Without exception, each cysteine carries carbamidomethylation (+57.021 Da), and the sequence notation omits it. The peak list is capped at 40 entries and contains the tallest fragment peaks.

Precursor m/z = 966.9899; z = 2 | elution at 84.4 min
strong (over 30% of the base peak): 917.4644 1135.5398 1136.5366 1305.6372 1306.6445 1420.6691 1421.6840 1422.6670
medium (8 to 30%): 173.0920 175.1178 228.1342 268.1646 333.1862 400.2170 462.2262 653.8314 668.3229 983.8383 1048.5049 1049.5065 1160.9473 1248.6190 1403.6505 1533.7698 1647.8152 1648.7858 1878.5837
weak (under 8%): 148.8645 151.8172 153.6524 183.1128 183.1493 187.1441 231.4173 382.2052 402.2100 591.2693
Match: ATLNLDGISMPTKEEGTR
Chance of being right: 99%
Also possible: n/a
PTMs: none; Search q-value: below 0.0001; Taxon: Mytilus edulis; Neutral mass: 1931.965 Da; Stretches of unproven order: A1-T2, L3-N4, P11-K13, G16-T17
Assignments: 173.0920 b2; 175.1178 y1; 228.1342 int. LN; 268.1646 b3-18; 333.1862 y3; 382.2052 b4-18; 400.2170 b4; 462.2262 y4; 591.2693 y5; 668.3229 b7-17; 917.4644 y8; 1048.5049 y9; 1049.5065 y9 13C; 1135.5398 y10; 1136.5366 y10 13C; 1248.6190 y11; 1305.6372 y12; 1306.6445 y12 13C; 1403.6505 y13-17; 1420.6691 y13; 1421.6840 y13 13C

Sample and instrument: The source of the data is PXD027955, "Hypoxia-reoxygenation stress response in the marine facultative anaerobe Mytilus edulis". Material from Mytilus edulis was analysed. Sample conditions: material: digestive gland mitochondria; extract: phosphoprotein enrichment; treatment: hypoxia-reoxygenation (10 min anoxia, 15 min reoxygenation). The sample was digested using trypsin. Data acquired on Q Exactive.